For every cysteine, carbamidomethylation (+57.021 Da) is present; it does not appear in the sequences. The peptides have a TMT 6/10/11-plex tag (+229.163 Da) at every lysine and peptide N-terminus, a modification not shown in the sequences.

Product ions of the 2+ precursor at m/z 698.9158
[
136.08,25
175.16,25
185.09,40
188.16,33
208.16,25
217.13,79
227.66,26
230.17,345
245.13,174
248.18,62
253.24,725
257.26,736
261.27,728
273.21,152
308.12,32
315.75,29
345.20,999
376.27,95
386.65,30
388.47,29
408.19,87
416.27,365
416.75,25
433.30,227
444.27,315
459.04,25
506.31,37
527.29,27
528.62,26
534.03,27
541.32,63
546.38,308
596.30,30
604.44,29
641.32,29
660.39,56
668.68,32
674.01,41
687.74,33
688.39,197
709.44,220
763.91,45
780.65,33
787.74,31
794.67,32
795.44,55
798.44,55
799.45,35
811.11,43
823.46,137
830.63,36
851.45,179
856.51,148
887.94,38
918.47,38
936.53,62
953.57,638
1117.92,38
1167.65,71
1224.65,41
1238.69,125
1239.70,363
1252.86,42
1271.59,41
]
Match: DVPFYLGK
ID confidence: almost certain
Modified residues: only the fixed ones
Molecular formula: C62[13C]8H107N11[15N]2O16
Calculated monoisotopic mass: 1395.8168 Da
Precursor mass error: +0.2 ppm
Intensity explained: 53%
Cleavages seen: 7 of 7
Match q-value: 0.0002
Protein: Large ribosomal subunit protein eL33 (MGAL_10B075712, A0A8B6D618)
Taxon: Mytilus galloprovincialis
Precursor neutral mass: 1395.817 Da
Identified fragments:
[
136.08,25 imm. Y
175.16,25 unknown
185.09,40 unknown
188.16,33 unknown
208.16,25 unknown
217.13,79 int PF-CO
227.66,26 unknown
230.17,345 whole tag
245.13,174 int PF
248.18,62 unknown
253.24,725 unknown
257.26,736 unknown
261.27,728 unknown
273.21,152 unknown
308.12,32 unknown
315.75,29 unknown
345.20,999 b1
376.27,95 y1
386.65,30 unknown
388.47,29 unknown
408.19,87 int PFY
416.27,365 a2
416.75,25 unknown
433.30,227 y2
444.27,315 b2
459.04,25 unknown
506.31,37 unknown
527.29,27 unknown
528.62,26 unknown
534.03,27 unknown
541.32,63 b3
546.38,308 y3
596.30,30 unknown
604.44,29 unknown
641.32,29 unknown
660.39,56 a4
668.68,32 unknown
674.01,41 unknown
687.74,33 unknown
688.39,197 b4
709.44,220 y4
763.91,45 unknown
780.65,33 unknown
787.74,31 unknown
794.67,32 unknown
795.44,55 unknown
798.44,55 unknown
799.45,35 unknown
811.11,43 unknown
823.46,137 a5
830.63,36 unknown
851.45,179 b5
856.51,148 y5
887.94,38 unknown
918.47,38 unknown
936.53,62 y6-NH3
953.57,638 y6
1117.92,38 unknown
1167.65,71 unknown
1224.65,41 unknown
1238.69,125 unknown
1239.70,363 unknown
1252.86,42 unknown
1271.59,41 unknown
]

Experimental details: The specimen is from Mytilus galloprovincialis. Sample details: run type: fraction series; material: gills; mixed conditions: control, solvent control (acetone) and TDCPP 10 µg/L at 7 and 28 days; extract: high pH reversed-phase peptide fraction; fraction: fraction 6. Protein digestion was performed with trypsin. For these measurements the instrument was LTQ Orbitrap Elite.